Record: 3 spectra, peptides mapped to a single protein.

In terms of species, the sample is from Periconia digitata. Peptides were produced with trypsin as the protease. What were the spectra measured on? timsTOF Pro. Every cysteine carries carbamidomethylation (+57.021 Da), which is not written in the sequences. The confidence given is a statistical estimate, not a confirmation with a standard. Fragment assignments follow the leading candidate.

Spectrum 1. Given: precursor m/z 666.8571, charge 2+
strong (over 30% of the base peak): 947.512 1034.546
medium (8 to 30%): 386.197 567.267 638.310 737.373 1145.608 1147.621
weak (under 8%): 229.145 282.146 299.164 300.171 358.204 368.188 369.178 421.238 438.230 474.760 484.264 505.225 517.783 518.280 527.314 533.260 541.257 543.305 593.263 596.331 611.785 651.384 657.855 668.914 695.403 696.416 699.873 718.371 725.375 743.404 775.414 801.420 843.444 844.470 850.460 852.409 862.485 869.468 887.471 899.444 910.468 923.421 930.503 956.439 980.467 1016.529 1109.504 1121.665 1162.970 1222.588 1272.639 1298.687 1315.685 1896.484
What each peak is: 947.512 is y(8) | 1034.546 is y(9) | 638.310 is y(5) | 1147.621 is y(10) | 737.373 is y(6) | 386.197 is b(4) | 567.267 is y(4) | 850.460 is y(7) | 369.178 is b(4)-NH3 | 368.188 is b(4)-H2O | 695.403 is b(7) | 299.164 is b(3) | 358.204 is a(4) | 438.230 is y(3) | 1016.529 is y(9)-H2O | 517.783 is y(9) 2+ | 596.331 is b(6) | 657.855 is precursor-H2O 2+ | 282.146 is b(3)-NH3 | 930.503 is y(8)-NH3
Candidate: ANISPLVAEQYK, confident

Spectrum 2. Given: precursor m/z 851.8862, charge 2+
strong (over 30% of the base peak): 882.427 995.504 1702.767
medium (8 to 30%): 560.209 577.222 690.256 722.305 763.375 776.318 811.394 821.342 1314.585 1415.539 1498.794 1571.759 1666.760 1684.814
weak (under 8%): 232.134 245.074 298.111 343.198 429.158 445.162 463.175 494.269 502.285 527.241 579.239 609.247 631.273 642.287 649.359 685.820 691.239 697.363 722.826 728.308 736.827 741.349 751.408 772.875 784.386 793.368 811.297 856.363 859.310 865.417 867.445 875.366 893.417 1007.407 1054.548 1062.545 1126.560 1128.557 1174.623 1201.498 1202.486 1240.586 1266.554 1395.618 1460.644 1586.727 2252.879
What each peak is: 1702.767 is precursor | 882.427 is y(8) | 995.504 is y(9) | 811.394 is y(7) | 690.256 is b(6)-H2O | 577.222 is b(5) | 821.342 is b(7) | 1240.586 is y(11) | 691.239 is b(6)-NH3 | 865.417 is y(8)-NH3 | 494.269 is y(4) | 463.175 is b(4) | 245.074 is b(2) | 875.366 is b(8)-NH3 | 1007.407 is b(9) | 445.162 is b(4)-H2O | 793.368 is y(7)-H2O | 1126.560 is y(10) | 685.820 is y(12)-NH3 2+
Candidate: EDAFNMLADTTYVGR, confident
Further peaks fit a co-eluting peptide: DSPAGVLNLADATELSK, charge 2, m/z 850.93; its peaks: 527.241 is b(6) | 763.375 is y(7) | 867.445 is b(9) | 1174.623 is y(11) | 1498.794 is y(15)

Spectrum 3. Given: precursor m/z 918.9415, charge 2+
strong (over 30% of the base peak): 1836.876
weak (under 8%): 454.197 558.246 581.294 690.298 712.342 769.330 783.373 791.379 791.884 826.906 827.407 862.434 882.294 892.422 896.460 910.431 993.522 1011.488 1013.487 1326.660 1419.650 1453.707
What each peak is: 1836.876 is precursor | 910.431 is precursor-NH3 2+ | 1011.488 is y(9) | 1453.707 is y(13) | 896.460 is y(8) | 712.342 is y(6) | 791.379 is y(15) 2+ | 783.373 is y(7) | 581.294 is y(5) | 862.434 is y(17) 2+ | 826.906 is y(16) 2+
Candidate: [Acetyl]-AAAGAQNTVDIAMAHEPK, confident

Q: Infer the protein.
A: Uncharacterized protein (PDIGIT_LOCUS1838, A0A9W4U3Y3).

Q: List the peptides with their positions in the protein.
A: AAAGAQNTVDIAMAHEPK (2-19), ANISPLVAEQYK (213-224), EDAFNMLADTTYVGR (587-601).

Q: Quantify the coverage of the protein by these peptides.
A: Coverage 7% (45/617 residues).